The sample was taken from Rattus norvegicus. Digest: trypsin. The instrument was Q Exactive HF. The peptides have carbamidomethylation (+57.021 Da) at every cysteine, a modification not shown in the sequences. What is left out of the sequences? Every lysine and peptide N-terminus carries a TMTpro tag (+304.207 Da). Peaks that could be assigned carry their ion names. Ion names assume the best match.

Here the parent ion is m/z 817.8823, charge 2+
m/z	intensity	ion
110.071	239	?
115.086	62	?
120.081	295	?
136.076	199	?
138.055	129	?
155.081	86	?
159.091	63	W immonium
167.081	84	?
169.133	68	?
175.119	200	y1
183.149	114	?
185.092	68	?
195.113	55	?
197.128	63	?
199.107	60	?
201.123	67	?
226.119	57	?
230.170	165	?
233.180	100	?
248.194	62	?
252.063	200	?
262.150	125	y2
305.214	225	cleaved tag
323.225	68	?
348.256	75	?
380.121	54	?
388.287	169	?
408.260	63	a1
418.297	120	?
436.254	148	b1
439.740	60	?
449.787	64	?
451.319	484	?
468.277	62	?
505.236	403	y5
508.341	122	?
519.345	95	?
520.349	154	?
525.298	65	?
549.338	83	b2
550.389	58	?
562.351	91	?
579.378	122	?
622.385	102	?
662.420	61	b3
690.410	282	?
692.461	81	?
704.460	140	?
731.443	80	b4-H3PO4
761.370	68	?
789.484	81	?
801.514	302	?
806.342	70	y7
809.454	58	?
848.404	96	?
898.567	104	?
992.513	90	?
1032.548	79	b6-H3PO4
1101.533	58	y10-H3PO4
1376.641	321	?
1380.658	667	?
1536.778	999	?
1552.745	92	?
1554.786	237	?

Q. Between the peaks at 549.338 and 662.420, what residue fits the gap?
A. Here the gap is 113.082, a match for leucine or isoleucine (L/I) with its residue mass of 113.084.

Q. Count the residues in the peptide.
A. The peptide has 11 residues.

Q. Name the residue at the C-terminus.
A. Arginine, symbol R.

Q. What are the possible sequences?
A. MLLS(ph)WDGGESR [confident, 99%]